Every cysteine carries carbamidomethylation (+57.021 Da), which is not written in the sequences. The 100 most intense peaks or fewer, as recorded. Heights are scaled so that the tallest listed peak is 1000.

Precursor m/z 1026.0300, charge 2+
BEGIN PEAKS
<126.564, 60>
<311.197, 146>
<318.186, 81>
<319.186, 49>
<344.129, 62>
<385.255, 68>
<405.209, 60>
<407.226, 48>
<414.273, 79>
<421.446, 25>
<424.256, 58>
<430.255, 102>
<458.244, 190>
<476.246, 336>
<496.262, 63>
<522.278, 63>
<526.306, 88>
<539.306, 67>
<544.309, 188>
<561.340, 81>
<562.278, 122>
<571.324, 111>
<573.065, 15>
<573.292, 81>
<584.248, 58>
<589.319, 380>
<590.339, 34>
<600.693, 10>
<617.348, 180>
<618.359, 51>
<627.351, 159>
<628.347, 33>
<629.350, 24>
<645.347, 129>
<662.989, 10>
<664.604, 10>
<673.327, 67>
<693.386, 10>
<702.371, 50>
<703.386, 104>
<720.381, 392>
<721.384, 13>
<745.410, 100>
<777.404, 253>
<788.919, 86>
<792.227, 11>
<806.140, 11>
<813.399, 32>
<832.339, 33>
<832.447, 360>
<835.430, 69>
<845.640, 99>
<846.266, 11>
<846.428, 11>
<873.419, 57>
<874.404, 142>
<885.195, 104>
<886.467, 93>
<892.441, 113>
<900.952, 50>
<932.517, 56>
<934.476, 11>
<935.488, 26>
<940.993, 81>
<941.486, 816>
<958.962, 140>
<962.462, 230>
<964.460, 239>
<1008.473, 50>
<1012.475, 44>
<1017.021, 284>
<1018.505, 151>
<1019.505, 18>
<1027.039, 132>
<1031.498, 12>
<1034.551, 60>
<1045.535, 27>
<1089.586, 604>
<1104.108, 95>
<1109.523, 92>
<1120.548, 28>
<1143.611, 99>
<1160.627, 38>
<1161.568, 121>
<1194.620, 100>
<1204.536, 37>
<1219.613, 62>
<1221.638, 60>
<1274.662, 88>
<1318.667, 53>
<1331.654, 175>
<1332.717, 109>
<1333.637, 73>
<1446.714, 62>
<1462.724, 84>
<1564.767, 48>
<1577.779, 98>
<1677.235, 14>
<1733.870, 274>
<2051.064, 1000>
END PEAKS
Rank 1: GIFSALMGNAGTVSQEDLLK - confident, 99%
Chemical formula: C89H147N23O30S
Calculated mass: 2050.0405 Da
Precursor mass error: +2.4 ppm
Share of listed intensity explained: 47%
Measured neutral mass: 2050.045 Da
Residues the ladder does not order: G1-I2, G11-T12, E16-K20
Fragment ions: b3 = 318.19; b4 = 405.21; b5-H2O = 458.24; b5 = 476.25; b6-H2O = 571.32; y5 = 617.35; b7-H2O = 702.37; b7 = 720.38; b7 iso1 = 721.38; y6 = 745.41; b8 = 777.40; y7 = 832.45; b9-H2O = 873.42; b9-NH3 = 874.40; y18²⁺ = 940.99; b10 = 962.46; precursor-H2O²⁺ = 1017.02; y10 = 1089.59; b12 = 1120.55; y11-NH3 = 1143.61; y11 = 1160.63; b13 = 1219.61; y12 = 1274.66; y13 = 1331.65; y14 = 1462.72; y17 = 1733.87; precursor = 2051.06

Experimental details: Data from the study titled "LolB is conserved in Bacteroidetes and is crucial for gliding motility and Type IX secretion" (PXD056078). Sample source (organism): Flavobacterium johnsoniae. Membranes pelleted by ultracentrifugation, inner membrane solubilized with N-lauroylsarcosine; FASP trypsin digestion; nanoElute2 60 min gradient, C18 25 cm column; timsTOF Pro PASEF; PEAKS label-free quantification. Cleavage enzyme: trypsin. MS/MS acquired on timsTOF Pro.